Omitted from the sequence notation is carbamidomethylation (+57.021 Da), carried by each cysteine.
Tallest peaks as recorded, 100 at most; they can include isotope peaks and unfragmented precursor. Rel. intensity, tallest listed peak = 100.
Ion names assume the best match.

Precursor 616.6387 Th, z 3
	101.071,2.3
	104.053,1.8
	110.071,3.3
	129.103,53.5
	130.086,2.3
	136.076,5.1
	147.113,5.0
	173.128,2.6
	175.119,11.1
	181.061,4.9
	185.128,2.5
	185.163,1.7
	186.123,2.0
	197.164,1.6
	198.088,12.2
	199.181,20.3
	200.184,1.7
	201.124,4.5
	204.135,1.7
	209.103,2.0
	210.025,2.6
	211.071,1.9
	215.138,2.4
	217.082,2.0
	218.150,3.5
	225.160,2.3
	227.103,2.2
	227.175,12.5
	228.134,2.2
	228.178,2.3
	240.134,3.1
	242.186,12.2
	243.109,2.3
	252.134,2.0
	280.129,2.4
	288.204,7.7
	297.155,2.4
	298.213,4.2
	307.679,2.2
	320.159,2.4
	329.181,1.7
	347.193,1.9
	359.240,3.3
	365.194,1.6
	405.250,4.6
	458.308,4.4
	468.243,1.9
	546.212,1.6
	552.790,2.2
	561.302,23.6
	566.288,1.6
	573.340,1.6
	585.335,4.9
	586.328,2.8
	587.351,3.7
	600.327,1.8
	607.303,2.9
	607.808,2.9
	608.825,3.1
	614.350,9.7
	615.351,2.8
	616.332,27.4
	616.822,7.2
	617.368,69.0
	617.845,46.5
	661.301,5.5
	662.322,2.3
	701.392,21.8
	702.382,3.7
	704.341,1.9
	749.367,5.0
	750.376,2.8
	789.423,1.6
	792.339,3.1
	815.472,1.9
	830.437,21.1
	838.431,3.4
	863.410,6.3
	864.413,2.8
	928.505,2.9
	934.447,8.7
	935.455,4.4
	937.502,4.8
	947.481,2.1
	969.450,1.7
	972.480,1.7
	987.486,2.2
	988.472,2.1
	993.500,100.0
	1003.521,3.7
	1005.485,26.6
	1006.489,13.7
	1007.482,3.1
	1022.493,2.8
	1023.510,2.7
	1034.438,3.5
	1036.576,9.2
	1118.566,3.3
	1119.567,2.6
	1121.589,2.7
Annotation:
- 101.071: Imm-Q
- 104.053: Imm-M
- 129.103: y1-H2O
- 130.086: y1-NH3
- 147.113: y1
- 307.679: y5 2+
- 329.181: b3
- 614.350: y5
- 615.351: y5 isotope
- 661.301: b6
- 701.392: y6
- 792.339: b7
- 928.505: y8
- 1034.438: b9
Suggested sequence: KAEQM(ox)GMQNLSPELQK (85%)
Theoretical neutral mass: 1846.8917 Da | Intensity explained: 16% | Bonds covered: 8 of 15 | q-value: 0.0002 | Protein match: Sec-independent protein translocase protein TatB (tatB, P57063) | Neutral mass: 1846.894 Da | Order taken from the database: K1-E3, Q4-G6, P12-Q15

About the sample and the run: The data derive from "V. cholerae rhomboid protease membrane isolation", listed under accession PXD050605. Origin (species): Vibrio cholerae O1 biovar El Tor str. N16961. Recorded for this sample: strain: N16961; material: membrane fraction; fraction: gel band 10. For digestion, trypsin was used. Spectrometer: Orbitrap Fusion Lumos.